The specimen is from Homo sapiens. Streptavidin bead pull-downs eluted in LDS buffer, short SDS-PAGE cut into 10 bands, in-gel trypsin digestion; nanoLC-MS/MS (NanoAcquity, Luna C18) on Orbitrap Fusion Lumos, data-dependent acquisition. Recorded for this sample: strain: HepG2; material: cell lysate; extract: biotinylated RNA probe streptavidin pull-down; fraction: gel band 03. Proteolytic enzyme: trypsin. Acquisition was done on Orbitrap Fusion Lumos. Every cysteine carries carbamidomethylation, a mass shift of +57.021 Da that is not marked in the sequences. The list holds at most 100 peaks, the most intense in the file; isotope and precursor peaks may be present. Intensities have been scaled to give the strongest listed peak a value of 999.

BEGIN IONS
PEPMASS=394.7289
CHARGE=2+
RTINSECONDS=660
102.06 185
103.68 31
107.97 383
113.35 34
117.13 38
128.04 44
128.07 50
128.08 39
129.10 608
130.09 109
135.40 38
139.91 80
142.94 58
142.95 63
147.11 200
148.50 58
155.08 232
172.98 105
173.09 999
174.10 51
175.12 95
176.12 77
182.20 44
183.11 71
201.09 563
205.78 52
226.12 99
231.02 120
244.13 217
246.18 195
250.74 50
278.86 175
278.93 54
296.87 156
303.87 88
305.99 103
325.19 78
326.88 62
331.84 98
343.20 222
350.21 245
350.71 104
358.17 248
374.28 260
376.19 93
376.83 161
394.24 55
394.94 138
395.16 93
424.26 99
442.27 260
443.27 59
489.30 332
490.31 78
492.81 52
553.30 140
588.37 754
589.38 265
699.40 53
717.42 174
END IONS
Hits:
- AEVDKVK (0.99)
Modified residues: none; Chemical formula: C34H61N9O12; Calculated mass: 787.4440 Da; Error: -0.9 ppm; Backbone bonds with an ion: 6 of 6; From protein: ATP-dependent RNA helicase DHX30 (DHX30, Q7L2E3); Measured neutral mass: 787.443 Da
Identified fragments: 147.11: y1, 246.18: y2, 374.28: y3, 489.30: y4, 588.37: y5, 717.42: y6, 201.09: b2, 129.10: y1-H2O, 130.09: y1-NH3, 699.40: y6-H2O, 350.21: y6-H2O²⁺, 173.09: a2, 244.13: internal DK, 343.20: internal VDK, 442.27: internal VDKV, 102.06: immonium E, 174.10: a2 isotope, 350.71: y6-H2O²⁺ isotope, 443.27: internal VDKV isotope, 490.31: y4 isotope, 589.38: y5 isotope